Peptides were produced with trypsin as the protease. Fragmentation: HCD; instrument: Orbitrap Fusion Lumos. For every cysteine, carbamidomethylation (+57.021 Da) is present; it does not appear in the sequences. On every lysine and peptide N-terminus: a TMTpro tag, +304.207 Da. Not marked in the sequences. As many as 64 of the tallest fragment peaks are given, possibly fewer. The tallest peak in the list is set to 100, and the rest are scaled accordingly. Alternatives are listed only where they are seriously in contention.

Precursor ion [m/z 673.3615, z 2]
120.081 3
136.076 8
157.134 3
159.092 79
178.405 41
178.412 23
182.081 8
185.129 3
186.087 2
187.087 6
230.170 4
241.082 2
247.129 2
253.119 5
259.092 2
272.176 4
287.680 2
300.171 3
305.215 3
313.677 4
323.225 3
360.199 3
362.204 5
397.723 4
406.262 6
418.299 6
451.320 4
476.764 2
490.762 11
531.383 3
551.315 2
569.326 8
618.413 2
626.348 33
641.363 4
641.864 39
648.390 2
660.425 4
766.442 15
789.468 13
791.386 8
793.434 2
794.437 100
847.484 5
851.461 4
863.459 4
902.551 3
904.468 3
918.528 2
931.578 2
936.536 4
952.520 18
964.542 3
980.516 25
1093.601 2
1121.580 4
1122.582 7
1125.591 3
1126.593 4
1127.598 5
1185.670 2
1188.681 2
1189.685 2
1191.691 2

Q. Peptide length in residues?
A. Peptide length = 9 residues.

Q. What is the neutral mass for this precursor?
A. That works out to 1344.708 Da: (m/z − 1.00728) × 2.

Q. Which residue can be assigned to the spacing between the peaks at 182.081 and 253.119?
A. Peak-to-peak difference 71.038; matches alanine (A), residue mass 71.037.

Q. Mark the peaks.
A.
ion	m/z
y1 +Y	182.081
y2 +A	253.119
b1 +T	406.262
b2 +Y	569.326
b3 +G	626.348
b5 +PA	794.437
b6 +W	980.516
b7 +I	1093.601
b2-H2O	551.315
a5	766.442
a6	952.520
int IA-CO	157.134
int IA	185.129
int WI-CO	272.176
int WI	300.171
immonium Y	136.076
immonium W	159.092
tag ion	305.215

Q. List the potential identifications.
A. {"TYGPAWIAY": "99%"}

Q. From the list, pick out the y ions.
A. y1 and y2.

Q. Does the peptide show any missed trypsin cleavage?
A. None present.

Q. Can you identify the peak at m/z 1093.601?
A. The peak at m/z 1093.601 comes from b7, that is, the first 7 residues (TYGPAWI), charge 1+.